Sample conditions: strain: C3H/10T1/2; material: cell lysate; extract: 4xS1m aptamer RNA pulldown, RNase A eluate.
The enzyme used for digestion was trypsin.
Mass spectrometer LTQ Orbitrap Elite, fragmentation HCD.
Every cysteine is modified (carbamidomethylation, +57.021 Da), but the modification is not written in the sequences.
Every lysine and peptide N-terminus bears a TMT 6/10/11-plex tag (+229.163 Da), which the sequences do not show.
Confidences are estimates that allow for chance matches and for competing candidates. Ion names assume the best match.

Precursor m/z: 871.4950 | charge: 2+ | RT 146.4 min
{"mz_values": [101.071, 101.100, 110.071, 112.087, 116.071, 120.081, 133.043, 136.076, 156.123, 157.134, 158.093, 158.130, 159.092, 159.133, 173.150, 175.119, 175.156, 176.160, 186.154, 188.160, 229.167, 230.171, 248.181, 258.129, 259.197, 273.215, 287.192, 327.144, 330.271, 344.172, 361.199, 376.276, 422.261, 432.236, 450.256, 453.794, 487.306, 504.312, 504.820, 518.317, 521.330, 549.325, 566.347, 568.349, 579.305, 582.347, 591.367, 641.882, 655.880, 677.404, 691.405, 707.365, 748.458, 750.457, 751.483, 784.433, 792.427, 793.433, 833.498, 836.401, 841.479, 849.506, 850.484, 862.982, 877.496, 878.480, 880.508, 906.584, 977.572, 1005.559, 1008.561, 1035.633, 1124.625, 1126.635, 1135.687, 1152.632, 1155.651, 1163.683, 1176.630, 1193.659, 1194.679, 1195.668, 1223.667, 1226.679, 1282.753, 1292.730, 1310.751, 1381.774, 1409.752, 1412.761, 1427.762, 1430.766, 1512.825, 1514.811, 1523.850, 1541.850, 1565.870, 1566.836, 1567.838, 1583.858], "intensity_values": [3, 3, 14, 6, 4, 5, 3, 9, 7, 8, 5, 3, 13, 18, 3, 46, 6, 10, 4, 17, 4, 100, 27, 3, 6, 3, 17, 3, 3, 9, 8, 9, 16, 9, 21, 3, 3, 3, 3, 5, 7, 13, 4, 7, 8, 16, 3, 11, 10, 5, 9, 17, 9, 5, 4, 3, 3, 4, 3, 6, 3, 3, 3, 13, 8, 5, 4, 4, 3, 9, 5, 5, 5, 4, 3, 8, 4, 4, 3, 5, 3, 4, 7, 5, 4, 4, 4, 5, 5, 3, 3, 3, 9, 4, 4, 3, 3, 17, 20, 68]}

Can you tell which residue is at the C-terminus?
The residue is arginine (R).

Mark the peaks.
101.071 (Imm-Q) | 112.087 (Imm-R-NH3) | 120.081 (Imm-F) | 136.076 (Imm-Y) | 158.093 (y1-NH3) | 159.092 (Imm-W) | 175.119 (y1) | 230.171 (cleaved tag) | 259.197 (a1) | 287.192 (b1) | 344.172 (y2-NH3) | 361.199 (y2) | 422.261 (a2) | 432.236 (y3) | 450.256 (b2) | 518.317 (b5++) | 521.330 (a3) | 549.325 (b3) | 579.305 (y4) | 582.347 (b6++) | 655.880 (b7++) | 691.405 (b8++) | 707.365 (y5) | 784.433 (b9++) | 836.401 (y6) | 862.982 (p-NH3++) | 906.584 (b4) | 1035.633 (b5) | 1135.687 (a6) | 1163.683 (b6) | 1176.630 (y7-NH3) | 1193.659 (y7) | 1282.753 (a7) | 1292.730 (y8) | 1310.751 (b7)

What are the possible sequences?
GYVKEQFAWR
Confidence in the match: very high

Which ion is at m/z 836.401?
m/z 836.401 is identified as y6, representing the last 6 residues (EQFAWR), charge 1+.

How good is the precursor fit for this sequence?
m/z (calc) = 871.4931; error = +2.1 ppm.

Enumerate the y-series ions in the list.
y1, y2, y3, y4, y5, y6, y7 and y8.

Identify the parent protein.
Small ribosomal subunit protein eS10 (Rps10, P63325), residues 56 to 65; the same sequence is also encoded elsewhere (other genes: 1).